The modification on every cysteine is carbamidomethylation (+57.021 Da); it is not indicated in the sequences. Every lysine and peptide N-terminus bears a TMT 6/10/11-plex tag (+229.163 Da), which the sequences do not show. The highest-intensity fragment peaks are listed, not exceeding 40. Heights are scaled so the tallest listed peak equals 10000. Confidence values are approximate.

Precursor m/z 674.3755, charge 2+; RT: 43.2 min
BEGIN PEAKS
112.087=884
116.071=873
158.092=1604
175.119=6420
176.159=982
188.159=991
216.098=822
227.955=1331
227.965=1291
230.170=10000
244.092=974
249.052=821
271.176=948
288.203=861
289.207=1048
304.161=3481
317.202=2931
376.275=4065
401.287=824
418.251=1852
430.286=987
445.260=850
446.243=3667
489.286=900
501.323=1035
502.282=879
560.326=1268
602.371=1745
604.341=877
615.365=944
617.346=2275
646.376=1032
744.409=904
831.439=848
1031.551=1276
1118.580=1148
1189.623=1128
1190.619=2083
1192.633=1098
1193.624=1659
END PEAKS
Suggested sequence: SLANESTQLR (near certain, 99%)
Formula: C53[13C]4H99N16[15N]O20; Monoisotopic mass: 1346.7357 Da; Precursor mass error: +0.6 ppm; Share of listed intensity explained: 45%; Residues the ladder does not order: T7-Q8
Ion assignments: 230.170: cleaved tag | 175.119: y1 | 317.202: b1 | 158.092: y1-NH3 | 1031.551: y9 | 289.207: a1 | 501.323: b3 | 430.286: b2 | 271.176: y2-NH3 | 615.365: b4 | 744.409: b5 | 112.087: immonium R-NH3 | 604.341: y5 | 288.203: y2 | 831.439: b6

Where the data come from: Sample: Drosophila melanogaster. Experimental condition: material: embryos; time: 18-24 h after egg laying; extract: anti-HA immunoprecipitation; mixed conditions: BRWD3-HA IP and Oregon-R control IP, 3 replicates each. Peptides were generated by digestion with trypsin. Acquired on Orbitrap Fusion with HCD.